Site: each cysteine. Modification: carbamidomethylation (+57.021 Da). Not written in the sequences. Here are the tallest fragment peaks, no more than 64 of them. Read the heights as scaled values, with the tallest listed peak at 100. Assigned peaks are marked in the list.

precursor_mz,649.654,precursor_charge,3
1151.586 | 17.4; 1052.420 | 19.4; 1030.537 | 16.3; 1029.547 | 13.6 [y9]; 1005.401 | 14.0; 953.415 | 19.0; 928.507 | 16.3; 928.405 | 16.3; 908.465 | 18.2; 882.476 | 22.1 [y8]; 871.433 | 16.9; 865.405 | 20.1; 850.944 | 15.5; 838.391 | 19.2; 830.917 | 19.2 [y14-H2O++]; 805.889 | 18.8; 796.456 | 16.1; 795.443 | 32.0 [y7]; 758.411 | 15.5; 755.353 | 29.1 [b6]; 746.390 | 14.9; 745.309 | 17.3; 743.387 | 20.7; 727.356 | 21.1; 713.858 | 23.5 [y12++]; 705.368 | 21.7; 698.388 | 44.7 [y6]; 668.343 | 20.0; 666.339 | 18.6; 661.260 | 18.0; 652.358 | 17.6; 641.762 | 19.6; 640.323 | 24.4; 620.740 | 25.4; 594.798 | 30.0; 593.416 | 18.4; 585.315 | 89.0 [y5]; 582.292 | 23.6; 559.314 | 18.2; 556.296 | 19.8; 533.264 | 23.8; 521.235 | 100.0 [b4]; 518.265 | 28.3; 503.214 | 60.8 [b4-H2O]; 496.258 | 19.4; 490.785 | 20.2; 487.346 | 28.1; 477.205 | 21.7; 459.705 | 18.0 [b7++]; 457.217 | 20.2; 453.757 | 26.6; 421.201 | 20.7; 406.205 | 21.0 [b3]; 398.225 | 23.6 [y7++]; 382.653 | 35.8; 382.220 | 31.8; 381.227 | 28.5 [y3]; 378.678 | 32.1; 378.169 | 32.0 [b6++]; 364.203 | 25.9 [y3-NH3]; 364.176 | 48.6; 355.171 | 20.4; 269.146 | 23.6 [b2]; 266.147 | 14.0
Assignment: (+26.02)-ELHDPHYFSPIGFPHK
ID confidence: good, 90%
Also possible: none found
Modified residues: an acetaldehyde adduct on the N-terminus
Matched intensity: 38%
Backbone bonds with an ion: 10 of 15
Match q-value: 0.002
Order not shown by the fragments: E1-L2, P5-H6, G12-F13, P14-K16

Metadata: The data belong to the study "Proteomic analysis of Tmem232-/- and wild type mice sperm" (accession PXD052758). Source organism: Mus musculus. Conditions of this sample: material: sperm from caudal epididymis; time: 8 weeks old; multiplexed genotypes: Tmem232 knockout and wild type. Peptides were produced with trypsin as the protease. The spectra were recorded on timsTOF Pro. These are deconvoluted peaks, so an ion of higher charge, the precursor included, can appear at its 1+ m/z.